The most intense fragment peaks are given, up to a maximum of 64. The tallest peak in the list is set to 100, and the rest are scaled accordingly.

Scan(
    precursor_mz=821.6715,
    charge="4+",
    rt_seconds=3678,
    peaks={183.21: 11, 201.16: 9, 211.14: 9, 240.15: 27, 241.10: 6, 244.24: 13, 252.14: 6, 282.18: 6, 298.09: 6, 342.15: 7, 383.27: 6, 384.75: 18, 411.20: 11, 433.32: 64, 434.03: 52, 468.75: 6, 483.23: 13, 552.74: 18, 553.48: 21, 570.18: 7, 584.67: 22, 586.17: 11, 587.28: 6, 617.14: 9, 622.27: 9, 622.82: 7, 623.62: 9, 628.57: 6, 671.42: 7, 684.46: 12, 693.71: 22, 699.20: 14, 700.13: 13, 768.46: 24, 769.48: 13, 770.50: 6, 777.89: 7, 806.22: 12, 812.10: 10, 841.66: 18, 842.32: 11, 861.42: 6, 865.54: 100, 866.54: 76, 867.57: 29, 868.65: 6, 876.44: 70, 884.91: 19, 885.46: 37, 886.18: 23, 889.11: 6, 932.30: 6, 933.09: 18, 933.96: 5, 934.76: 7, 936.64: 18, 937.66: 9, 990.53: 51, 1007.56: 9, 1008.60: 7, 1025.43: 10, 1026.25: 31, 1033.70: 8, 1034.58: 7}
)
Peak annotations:
| m/z | ion |
|---|---|
| 244.24 | y2 +PK |
| 483.23 | y5 +PAA |
| 671.42 | y7 +ST |
| 768.46 | y8 +P |
| 384.75 | y8^2 |
| 865.54 | y9 +P |
| 433.32 | y9^2 |
| 936.64 | y10 +A |
| 468.75 | y10^2 |
| 1007.56 | y11 +A |
| 1033.70 | y23^2 |
| 211.14 | b2 +LP |
| 570.18 | b5 +EDD |
| 699.20 | b6 +E |
| 693.71 | b13^2 |
| 806.22 | b16^2 +PAG |
| 841.66 | b17^2 +A |
| 884.91 | b18^2 +S |
| 183.21 | a2 |
| 769.48 | y8+i |
| 937.66 | y10+i |
| 1008.60 | y11+i |
Putative IDs:
* LPEDDEPPARPPAPAGASPLAEPAAPPSTPAAPK selected as M+1, 90%
PTMs: none
Chemical formula: C146H228N38O48
Explained intensity: 38%
Bond coverage: 15 of 33
Taxon: Mus musculus
Neutral mass: 3282.657 Da (M+1 peak)
Order not shown by the fragments: L1-P2, E3-D5, P7-P11, P12-A13, P14-G16, P19-P23, S28-T29, P30-A32, P33-K34

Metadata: The analysed material came from Mus musculus. Experimental condition: material: oncogene-expressing (E1A, HRas G12V) mouse embryonic fibroblasts; genotype: Rnf144b knockdown (shRNA); medium: DMEM with 10% FBS. The protein sample was treated with trypsin for digestion. Fragment spectra were generated by HCD and measured on Orbitrap Eclipse. Fragment masses are of low resolution, good to about 0.5 m/z.